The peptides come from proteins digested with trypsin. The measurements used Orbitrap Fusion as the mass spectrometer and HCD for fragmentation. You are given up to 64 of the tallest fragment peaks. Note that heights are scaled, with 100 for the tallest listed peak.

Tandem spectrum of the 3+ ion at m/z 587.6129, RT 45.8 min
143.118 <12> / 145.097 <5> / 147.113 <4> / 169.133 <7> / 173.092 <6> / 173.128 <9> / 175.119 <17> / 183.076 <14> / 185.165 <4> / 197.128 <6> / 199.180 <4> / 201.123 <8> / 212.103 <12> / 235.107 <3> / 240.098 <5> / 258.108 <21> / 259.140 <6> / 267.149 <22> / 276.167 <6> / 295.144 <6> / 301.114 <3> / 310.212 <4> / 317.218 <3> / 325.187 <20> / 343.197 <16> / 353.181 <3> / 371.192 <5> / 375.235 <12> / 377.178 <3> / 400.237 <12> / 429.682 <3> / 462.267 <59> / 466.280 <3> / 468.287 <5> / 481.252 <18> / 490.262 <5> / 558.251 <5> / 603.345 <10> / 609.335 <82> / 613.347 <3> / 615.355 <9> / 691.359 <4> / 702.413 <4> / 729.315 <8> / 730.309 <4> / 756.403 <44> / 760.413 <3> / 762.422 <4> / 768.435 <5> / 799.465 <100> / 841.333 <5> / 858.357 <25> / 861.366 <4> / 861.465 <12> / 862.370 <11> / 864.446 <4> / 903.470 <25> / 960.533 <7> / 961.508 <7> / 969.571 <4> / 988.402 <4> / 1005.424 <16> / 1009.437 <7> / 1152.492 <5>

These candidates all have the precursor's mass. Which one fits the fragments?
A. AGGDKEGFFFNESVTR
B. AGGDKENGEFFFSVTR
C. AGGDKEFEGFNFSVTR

It's B: AGGDKENGEFFFSVTR. Matches among the b and y ions: 7 for A, 14 for B and 8 for C.

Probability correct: 99%
Labelled peaks:
mz,ion
173.128,int. VT-CO
175.119,y1
201.123,int. VT
235.107,int. FS
259.140,y2-NH3
267.149,int. FF-CO
276.167,y2
295.144,int. FF
301.114,b4
375.235,y3
429.682,b9^2+
462.267,y4
558.251,b6
609.335,y5
729.315,b8
756.403,y6
841.333,b9-NH3
858.357,b9
903.470,y7
988.402,b10-NH3
1005.424,b10
1152.492,b11